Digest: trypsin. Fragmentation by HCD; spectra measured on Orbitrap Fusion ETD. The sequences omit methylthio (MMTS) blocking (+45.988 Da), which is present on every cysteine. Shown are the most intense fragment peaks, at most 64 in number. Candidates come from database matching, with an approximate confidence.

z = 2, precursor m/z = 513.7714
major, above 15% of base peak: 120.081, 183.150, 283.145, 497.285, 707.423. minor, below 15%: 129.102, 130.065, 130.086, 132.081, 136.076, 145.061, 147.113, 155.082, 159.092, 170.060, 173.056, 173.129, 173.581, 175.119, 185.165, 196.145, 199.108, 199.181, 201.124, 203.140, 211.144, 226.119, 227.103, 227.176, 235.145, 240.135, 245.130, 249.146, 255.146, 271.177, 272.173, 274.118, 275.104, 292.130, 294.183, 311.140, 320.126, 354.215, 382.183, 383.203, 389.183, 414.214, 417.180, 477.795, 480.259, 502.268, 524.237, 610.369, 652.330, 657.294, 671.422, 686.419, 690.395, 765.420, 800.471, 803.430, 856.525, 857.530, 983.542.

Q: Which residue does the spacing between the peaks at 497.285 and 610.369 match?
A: Spacing 113.084 -> leucine or isoleucine (L/I), residue mass 113.084.

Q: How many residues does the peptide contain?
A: Residue count: 9.

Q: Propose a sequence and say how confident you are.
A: N[Deamidated]GFPLPQPR, firm, 98%

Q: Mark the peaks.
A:
175.119 → y1 +R
272.173 → y2 +P
497.285 → y4 +PQ
249.146 → y4²⁺
610.369 → y5 +L
707.423 → y6 +P
354.215 → y6²⁺
173.056 → b2 +N[Deamidated]G
320.126 → b3 +F
417.180 → b4 +P
255.146 → y2-NH3
383.203 → y3-NH3
480.259 → y4-NH3
690.395 → y6-NH3
145.061 → a2
292.130 → a3
389.183 → a4
183.150 → internal PL-CO
211.144 → internal PL
226.119 → internal PQ
245.130 → internal FP
120.081 → imm. F

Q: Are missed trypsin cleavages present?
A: None present.

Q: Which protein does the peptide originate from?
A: Lactoperoxidase (Lpo, Q5SW46), residues 183 to 191.